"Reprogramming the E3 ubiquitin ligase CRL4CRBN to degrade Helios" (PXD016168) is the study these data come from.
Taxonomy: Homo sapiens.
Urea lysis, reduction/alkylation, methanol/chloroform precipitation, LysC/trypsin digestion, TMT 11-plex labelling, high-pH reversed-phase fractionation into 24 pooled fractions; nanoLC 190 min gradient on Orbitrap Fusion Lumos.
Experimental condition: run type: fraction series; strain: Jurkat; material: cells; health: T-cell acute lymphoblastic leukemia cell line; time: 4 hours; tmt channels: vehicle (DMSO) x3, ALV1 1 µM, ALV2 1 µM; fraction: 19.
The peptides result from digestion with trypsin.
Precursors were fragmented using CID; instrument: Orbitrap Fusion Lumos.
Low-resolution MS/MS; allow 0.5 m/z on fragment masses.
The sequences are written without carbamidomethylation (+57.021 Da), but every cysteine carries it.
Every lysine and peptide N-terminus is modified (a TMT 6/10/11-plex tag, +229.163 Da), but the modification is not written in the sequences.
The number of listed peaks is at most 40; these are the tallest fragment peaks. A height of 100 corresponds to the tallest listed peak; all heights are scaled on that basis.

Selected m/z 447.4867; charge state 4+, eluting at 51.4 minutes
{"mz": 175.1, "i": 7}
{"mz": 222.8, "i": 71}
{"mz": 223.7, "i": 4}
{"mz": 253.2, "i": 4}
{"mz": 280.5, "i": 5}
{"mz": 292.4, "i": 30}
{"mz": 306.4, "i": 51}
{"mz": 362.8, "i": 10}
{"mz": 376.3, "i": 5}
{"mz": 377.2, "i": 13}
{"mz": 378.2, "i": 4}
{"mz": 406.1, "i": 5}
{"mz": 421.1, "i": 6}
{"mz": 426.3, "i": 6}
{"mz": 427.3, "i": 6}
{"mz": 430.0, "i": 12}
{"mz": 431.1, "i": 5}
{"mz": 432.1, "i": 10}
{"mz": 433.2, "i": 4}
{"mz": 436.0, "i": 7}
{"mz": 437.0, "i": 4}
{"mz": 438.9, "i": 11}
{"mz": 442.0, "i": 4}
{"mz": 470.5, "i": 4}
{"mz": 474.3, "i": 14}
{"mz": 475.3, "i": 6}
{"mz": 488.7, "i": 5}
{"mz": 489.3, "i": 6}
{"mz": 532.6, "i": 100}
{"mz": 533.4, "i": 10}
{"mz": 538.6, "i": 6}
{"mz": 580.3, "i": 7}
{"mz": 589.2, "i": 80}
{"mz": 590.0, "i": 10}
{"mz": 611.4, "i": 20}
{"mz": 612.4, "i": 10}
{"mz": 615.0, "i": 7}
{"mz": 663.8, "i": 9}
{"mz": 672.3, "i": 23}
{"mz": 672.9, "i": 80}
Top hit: FPHISQCEDLRR - high
Modified residues: only the fixed ones
Formula: C74[13C]4H124N23[15N]O22S
Theoretical neutral mass: 1785.9147 Da
Error: +1.7 ppm
Intensity explained: 63%
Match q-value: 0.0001
Measured neutral mass: 1785.918 Da
Labelled peaks:
y1 175.1
y3++ 222.8
b3++ 306.4
b4++ 362.8
b1 377.2
b1 iso1 378.2
y3-H2O 426.3
y10+++ 438.9
b2 474.3
y7++ 488.7
y8++ 532.6
y9++ 589.2
b3 611.4
b3 iso1 612.4
b8++ 615.0
b9++ 672.3